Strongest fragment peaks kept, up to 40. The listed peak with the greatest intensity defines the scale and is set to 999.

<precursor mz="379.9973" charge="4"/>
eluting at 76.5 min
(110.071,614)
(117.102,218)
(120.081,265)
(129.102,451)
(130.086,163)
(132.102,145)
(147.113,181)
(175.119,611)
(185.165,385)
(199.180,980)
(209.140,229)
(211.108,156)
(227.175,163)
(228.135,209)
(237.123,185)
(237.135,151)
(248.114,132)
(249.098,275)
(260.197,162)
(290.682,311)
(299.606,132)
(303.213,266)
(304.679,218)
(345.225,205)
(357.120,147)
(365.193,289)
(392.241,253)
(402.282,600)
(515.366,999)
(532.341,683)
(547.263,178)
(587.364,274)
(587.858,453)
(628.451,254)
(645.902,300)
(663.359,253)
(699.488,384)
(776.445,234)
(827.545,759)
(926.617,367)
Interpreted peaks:
ion	m/z
imm H	110.071
y1	175.119
a2	199.180
HV-CO internal	209.140
b2	227.175
VQ internal	228.135
HV internal	237.135
y2	303.213
VQH internal	365.193
y3	402.282
y4	515.366
y9²⁺	532.341
y10-NH3²⁺	587.858
y5	628.451
y11²⁺	645.902
y6	699.488
y7	827.545
y8	926.617
Sequence: LIVQHVQALLVKR
Match probability: 0.99
Not ruled out: -
Mods: none
Monoisotopic mass: 1515.9613 Da
Precursor error: -0.8 ppm
Protein: Retinal-specific phospholipid-transporting ATPase ABCA4 (ABCA4, F1MWM0)
Neutral mass: 1515.960 Da
Stretches of unproven order: V3-Q4

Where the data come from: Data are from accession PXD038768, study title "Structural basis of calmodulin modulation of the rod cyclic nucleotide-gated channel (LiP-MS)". Species: Bos taurus. Digestion: trypsin. Data were collected with HCD fragmentation on Orbitrap Exploris 480.